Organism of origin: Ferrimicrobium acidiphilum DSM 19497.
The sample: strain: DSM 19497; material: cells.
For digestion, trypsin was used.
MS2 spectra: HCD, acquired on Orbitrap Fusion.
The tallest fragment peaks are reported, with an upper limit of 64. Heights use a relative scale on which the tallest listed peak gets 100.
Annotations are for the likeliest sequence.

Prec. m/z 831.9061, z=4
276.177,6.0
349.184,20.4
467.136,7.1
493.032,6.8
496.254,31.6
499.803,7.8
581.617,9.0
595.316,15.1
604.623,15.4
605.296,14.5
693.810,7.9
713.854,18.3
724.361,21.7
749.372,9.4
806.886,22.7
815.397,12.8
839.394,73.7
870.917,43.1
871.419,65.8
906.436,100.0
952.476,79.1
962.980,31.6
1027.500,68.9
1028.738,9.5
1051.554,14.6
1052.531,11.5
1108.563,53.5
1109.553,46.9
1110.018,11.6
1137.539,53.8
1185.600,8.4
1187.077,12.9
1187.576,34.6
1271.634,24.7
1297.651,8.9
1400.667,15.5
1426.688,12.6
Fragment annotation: 349.184 y3, 496.254 y4, 595.316 y5, 604.623 b16(3+), 713.854 b12(2+), 724.361 y6, 749.372 b13(2+), 806.886 b14(2+), 839.394 y7, 870.917 b15(2+), 871.419 b15(2+) M+1, 906.436 b16(2+), 952.476 y8, 962.980 b17(2+), 1027.500 b18(2+), 1051.554 y9, 1108.563 y10, 1137.539 b20(2+), 1187.077 b21(2+), 1187.576 b21(2+) M+1, 1271.634 y11, 1297.651 b11, 1400.667 y12, 1426.688 b12
Best match: IAHDTDRDFILEADQALEYGVIDEVFSSR - very strong, 99%
Mass error: +0.2 ppm
Matched intensity: 84%
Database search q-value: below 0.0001
Source protein: ATP-dependent Clp protease proteolytic subunit (clpP, A0A0D8FXX7)
Residues: 169-197
Species: Ferrimicrobium acidiphilum
Precursor neutral mass: 3323.595 Da
Order not fixed by the main ion series: I1-L11, S27-R29